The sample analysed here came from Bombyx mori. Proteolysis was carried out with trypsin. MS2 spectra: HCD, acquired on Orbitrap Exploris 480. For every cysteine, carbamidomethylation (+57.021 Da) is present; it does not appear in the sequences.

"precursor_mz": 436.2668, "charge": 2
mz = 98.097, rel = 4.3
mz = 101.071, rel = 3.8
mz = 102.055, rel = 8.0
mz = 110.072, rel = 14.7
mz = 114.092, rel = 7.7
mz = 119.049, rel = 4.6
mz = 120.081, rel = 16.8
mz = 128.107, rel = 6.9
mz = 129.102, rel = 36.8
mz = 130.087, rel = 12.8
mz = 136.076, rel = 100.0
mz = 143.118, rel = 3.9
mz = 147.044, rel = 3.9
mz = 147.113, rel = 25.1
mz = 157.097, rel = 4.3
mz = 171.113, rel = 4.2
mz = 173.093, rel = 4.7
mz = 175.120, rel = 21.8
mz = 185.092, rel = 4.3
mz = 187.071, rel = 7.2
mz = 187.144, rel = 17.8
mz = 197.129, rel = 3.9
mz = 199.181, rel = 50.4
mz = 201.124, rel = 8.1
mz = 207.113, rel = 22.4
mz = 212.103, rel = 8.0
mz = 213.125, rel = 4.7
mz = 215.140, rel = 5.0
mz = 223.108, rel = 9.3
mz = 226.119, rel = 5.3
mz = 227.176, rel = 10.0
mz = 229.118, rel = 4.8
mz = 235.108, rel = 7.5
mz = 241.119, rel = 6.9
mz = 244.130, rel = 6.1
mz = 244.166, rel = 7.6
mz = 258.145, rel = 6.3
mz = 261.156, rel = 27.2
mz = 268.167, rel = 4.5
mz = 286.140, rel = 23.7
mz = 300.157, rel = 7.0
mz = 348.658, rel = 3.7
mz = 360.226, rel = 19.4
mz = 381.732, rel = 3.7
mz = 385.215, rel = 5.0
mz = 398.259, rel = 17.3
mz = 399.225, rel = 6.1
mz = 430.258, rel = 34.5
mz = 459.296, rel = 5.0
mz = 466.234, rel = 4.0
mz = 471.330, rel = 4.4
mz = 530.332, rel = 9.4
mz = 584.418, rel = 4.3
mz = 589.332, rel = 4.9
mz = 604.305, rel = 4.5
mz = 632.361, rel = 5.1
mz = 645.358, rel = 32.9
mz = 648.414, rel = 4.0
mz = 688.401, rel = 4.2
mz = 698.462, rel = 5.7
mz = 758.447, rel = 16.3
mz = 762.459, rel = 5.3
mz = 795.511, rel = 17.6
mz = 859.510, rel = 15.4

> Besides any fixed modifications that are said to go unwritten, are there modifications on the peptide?
Negative.

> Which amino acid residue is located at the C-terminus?
K (lysine).

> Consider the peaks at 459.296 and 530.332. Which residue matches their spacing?
A gap of 71.036 fits alanine (A), residue mass 71.037.

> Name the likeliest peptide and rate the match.
ILDAVVNK
Posterior probability: 0.99
Close rivals: none found

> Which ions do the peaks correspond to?
a2 = 199.181; y1-H2O = 129.102; y6 = 645.358; y2 = 261.156; y1 = 147.113; internal DAV = 286.140; y3 = 360.226; y7 = 758.447; y1-NH3 = 130.087; b2 = 227.176; y5 = 530.332; internal LDA = 300.157; internal LDAV = 399.225; y2-NH3 = 244.130; y4 = 459.296

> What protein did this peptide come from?
Ketoreductase domain-containing protein (A0A8R1WG76), residues 267 to 274.

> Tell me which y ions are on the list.
y1, y2, y3, y4, y5, y6 and y7.

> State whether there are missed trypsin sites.
No, none.

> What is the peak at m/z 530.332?
At m/z 530.332: y5, corresponding to the last 5 residues (AVVNK), charge 1+.